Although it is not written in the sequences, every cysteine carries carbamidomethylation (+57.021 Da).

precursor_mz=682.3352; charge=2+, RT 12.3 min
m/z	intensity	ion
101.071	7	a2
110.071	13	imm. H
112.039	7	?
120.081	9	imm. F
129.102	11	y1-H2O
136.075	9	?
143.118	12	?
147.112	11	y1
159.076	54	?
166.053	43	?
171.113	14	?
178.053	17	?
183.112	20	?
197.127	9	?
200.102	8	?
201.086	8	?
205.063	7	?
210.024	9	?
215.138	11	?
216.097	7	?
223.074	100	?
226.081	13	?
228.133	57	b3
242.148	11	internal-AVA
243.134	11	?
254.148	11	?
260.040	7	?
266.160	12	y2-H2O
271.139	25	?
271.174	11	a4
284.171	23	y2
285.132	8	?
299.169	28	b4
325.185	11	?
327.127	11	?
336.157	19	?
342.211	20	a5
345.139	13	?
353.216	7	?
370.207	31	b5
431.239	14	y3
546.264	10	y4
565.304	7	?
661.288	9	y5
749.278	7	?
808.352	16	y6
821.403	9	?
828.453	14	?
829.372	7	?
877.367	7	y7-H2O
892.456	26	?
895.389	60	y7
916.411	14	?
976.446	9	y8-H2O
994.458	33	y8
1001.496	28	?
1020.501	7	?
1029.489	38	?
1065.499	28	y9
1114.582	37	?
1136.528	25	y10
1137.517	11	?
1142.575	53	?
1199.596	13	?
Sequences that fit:
* GAVAAVSFDDFHK | 0.99
Modifications: none
Formula: C62H90N16O19
Error: -0.7 ppm
Matched intensity: 38%
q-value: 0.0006
Protein match: Major vault protein alpha (mvpA, P34118)
Protein positions: 565-577
Measured neutral mass: 1362.656 Da
Order taken from the database: G1-V3

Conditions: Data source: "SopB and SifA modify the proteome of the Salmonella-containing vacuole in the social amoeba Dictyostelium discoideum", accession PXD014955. Species listed for the study: Dictyostelium discoideum and Salmonella enterica subsp. enterica serovar Typhimurium str. 14028S. The sample: fraction: gel slice 2. Proteolytic enzyme: trypsin. Instrument used: Q Exactive. Fragmentation used: HCD.